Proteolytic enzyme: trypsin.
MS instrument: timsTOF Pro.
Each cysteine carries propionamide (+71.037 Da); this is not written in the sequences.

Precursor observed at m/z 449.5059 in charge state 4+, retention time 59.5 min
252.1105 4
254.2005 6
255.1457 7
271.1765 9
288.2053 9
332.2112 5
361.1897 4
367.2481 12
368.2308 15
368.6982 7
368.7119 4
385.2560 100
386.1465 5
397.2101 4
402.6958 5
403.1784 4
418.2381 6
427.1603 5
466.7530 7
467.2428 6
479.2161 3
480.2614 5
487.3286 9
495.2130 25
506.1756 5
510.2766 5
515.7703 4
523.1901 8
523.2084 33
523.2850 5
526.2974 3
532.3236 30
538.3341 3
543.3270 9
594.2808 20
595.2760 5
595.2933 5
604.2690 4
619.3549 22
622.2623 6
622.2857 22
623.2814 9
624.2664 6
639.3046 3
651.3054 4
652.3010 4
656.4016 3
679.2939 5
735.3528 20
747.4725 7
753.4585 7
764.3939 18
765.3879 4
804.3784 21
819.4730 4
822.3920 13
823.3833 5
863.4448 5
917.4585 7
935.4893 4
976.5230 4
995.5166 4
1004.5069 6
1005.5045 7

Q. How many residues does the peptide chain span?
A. Number of residues: 15.

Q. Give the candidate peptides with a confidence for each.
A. IKPCNHVLSLSFPIR
P(correct): 0.99

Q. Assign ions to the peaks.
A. 271.1765 is y2-NH3, 288.2053 is y2, 367.2481 is y3-H2O, 368.2308 is y3-NH3, 385.2560 is y3, 386.1465 is int PCN, 480.2614 is b8-NH3++, 523.2084 is int PCNH, 523.2850 is b9-H2O++, 532.3236 is y4, 619.3549 is y5, 764.3939 is b6, 819.4730 is y7, 863.4448 is b7, 976.5230 is b8

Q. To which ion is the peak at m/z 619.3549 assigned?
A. m/z 619.3549 is due to y5, that is, the last 5 residues (SFPIR), charge 1+.

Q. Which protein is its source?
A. Glutamate dehydrogenase 2, mitochondrial (GLUD2, P49448), residues 109 to 123 (other genes whose proteins hold it: 1).

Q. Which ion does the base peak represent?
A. The ion at m/z 385.2560 is y3, corresponding to the last 3 residues (PIR), charge 1+.